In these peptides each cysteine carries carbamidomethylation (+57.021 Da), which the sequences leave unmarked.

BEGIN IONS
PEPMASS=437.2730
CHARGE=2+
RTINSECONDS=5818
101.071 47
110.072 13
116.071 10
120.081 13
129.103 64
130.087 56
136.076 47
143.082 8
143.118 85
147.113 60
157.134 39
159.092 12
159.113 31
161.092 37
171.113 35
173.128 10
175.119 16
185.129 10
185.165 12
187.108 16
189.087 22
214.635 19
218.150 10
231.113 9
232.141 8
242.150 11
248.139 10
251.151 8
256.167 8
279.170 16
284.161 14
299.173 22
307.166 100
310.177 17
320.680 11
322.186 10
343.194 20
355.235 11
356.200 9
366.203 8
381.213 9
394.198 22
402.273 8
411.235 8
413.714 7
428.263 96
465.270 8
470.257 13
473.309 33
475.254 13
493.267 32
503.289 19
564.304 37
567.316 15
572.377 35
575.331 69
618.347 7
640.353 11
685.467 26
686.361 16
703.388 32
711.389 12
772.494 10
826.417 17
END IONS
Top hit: TSLVAALAK
Certainty: 98%
Molecular formula: C39H72N10O12
Calculated mass: 872.5331 Da
Peak assignments: 129.103 [y1-H2O+], 130.087 [y1-NH3+], 147.113 [y1+], 161.092 [a2+], 189.087 [b2+], 218.150 [y2+], 242.150 [int. VAA], 256.167 [int. AAL], 284.161 [b3-H2O+], 355.235 [int. LVAA], 402.273 [y4+], 473.309 [y5+], 572.377 [y6+], 685.467 [y7+], 772.494 [y8+]

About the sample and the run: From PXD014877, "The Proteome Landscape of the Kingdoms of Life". Sample details: organism: Gallus gallus; fraction: high-pH fraction 7. The peptides come from proteins digested with trypsin. Precursors were fragmented using HCD; instrument: Q Exactive.